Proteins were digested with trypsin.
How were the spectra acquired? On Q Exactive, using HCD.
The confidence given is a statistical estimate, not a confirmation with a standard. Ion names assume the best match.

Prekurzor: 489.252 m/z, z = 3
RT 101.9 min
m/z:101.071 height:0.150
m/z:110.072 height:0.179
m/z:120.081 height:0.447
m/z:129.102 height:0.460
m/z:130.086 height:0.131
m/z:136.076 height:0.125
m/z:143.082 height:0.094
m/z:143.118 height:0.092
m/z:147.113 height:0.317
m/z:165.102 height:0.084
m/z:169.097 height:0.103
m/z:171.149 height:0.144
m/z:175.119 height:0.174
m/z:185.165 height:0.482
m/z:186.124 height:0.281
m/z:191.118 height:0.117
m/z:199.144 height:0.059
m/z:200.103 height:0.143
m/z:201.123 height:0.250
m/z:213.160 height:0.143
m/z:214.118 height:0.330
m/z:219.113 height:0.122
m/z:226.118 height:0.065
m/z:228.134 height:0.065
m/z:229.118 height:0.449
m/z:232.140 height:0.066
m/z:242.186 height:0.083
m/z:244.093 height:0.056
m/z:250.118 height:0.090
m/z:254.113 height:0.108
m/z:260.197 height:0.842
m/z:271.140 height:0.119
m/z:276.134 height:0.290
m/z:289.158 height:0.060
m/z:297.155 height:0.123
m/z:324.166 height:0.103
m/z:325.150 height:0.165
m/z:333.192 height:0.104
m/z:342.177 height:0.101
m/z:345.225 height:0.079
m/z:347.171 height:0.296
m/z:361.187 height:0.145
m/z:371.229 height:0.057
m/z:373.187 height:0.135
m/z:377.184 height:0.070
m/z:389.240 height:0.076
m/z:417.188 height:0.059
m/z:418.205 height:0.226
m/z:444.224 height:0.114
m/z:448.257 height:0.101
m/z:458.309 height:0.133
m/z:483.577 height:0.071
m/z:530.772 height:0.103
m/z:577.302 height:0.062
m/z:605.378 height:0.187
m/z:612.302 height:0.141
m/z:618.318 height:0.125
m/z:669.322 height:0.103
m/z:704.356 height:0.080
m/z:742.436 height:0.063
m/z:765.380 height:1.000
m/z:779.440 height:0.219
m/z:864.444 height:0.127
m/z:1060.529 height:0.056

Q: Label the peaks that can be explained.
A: 175.119 is y1, 232.140 is y2, 345.225 is y3, 458.309 is y4, 605.378 is y5, 742.436 is y6, 1060.529 is y9, 530.772 is y9^2+, 612.302 is y10^2+, 669.322 is y11^2+, 226.118 is b2-NH3, 483.577 is precursor-NH3^3+, 110.072 is immonium H, 120.081 is immonium F, 136.076 is immonium Y

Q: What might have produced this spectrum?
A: KNYGC[+57.0215]THFIIGR (confidence 99%)

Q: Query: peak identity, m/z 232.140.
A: m/z 232.140, ion y2, the last 2 residues (GR), charge 1+.

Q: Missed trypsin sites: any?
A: n = 1; after K1.